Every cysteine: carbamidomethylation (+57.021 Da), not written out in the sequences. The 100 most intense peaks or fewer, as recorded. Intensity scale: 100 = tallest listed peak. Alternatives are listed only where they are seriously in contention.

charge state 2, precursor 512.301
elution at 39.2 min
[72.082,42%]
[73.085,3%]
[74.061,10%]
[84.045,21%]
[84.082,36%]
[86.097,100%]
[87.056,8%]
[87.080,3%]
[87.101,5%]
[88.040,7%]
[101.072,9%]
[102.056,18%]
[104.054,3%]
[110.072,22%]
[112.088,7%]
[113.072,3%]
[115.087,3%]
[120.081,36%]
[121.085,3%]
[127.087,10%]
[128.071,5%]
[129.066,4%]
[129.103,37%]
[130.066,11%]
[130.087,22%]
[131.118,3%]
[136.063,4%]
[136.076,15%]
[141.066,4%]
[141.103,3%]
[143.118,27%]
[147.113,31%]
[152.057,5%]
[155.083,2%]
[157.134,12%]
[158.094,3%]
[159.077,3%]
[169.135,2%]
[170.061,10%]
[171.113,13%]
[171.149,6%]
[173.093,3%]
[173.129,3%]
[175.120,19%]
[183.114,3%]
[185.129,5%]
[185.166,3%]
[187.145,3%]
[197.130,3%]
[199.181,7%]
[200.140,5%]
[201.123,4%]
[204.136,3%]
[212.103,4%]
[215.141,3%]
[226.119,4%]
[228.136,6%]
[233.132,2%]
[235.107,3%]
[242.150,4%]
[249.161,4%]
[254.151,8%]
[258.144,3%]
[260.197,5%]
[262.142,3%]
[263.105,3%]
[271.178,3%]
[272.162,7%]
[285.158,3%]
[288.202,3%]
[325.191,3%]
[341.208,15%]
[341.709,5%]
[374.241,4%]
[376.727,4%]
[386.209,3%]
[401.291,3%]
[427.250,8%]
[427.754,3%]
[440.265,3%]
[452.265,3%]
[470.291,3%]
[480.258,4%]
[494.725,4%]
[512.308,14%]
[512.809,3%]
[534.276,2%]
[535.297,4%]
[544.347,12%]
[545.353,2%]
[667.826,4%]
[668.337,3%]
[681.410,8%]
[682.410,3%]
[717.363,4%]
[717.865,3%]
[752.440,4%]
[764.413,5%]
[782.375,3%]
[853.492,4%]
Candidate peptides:
1. GLTAHGINIK [very high, 99%]
Molecular formula: C45H78N14O13
Calculated monoisotopic mass: 1022.5873 Da
Share of listed intensity explained: 50%
From protein: Probable cysteine--tRNA ligase, mitochondrial (CARS2, Q9HA77)
Location: 532-541
Peak labels: 74.06 immonium T, 84.08 immonium K-NH3, 86.10 immonium L/I, 87.06 immonium N, 87.10 immonium L/I isotope, 110.07 immonium H, 129.10 y1-H2O, 130.09 y1-NH3, 143.12 a2, 147.11 y1, 171.11 b2, 254.15 b3-H2O, 260.20 y2, 272.16 b3, 285.16 GIN internal, 325.19 b4-H2O, 341.21 y6++, 341.71 y6++ isotope, 374.24 y3, 376.73 y7++, 427.25 y8++, 427.75 y8++ isotope, 452.27 a5, 480.26 b5, 544.35 y5, 545.35 y5 isotope, 681.41 y6, 682.41 y6 isotope, 752.44 y7, 764.41 b8, 853.49 y8

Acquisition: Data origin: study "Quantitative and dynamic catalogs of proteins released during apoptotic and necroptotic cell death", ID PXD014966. The sample material stems from Homo sapiens. Sample conditions: time: 3 h; method: label-free. Peptides were generated by digestion with trypsin. Spectra were acquired by HCD fragmentation.